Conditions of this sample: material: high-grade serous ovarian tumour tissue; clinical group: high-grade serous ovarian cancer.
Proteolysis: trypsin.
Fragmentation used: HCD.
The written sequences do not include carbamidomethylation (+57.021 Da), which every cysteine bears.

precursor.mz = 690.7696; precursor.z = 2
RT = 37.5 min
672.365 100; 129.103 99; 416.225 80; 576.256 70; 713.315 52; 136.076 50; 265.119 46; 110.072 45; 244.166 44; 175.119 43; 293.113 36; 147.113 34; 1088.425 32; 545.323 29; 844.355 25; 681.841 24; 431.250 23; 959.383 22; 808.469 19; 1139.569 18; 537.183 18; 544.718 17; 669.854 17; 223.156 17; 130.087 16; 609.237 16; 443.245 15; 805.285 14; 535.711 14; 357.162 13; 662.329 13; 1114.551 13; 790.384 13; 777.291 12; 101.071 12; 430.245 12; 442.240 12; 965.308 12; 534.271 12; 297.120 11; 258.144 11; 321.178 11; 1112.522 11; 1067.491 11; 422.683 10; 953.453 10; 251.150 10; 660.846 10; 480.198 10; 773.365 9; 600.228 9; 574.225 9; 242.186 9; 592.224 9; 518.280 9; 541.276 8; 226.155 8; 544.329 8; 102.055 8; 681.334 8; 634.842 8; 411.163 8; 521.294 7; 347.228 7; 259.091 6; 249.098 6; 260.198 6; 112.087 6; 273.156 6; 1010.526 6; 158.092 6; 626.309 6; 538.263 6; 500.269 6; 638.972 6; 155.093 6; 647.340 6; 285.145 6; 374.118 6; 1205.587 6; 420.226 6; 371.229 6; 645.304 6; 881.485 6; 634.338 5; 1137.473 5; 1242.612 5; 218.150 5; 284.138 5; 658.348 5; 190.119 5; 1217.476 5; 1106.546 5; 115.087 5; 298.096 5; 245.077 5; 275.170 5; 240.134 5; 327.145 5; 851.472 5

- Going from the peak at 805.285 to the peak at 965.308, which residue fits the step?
  The gap comes to 160.023. The residue that fits is cysteine (C) with carbamidomethylation, residue mass 160.031.

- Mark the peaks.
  {"416.23": "y4", "576.26": "y5", "713.32": "y6", "136.08": "imm(Y)", "265.12": "a2", "110.07": "imm(H)", "175.12": "y1", "293.11": "b2", "1088.43": "y9", "844.36": "y7", "959.38": "y8", "537.18": "b4", "544.72": "y9^2+", "609.24": "y10^2+", "805.29": "b6", "535.71": "y9-H2O^2+", "357.16": "y6^2+", "777.29": "a6", "965.31": "b7", "422.68": "y7^2+", "480.20": "y8^2+", "600.23": "y10-H2O^2+", "102.06": "imm(E)", "259.09": "int EE", "112.09": "imm(R-NH3)", "158.09": "y1-NH3", "374.12": "int EED", "1217.48": "y10", "298.10": "int HC", "245.08": "int ED"}

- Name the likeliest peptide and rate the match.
  YEEDMHCPGSR (firm)

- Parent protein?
  Mucin-16 (MUC16, Q8WXI7), residues 12712 to 12722.

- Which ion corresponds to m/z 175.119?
  The ion observed at m/z 175.119 is y1. It represents the last residue (R), charge 1+.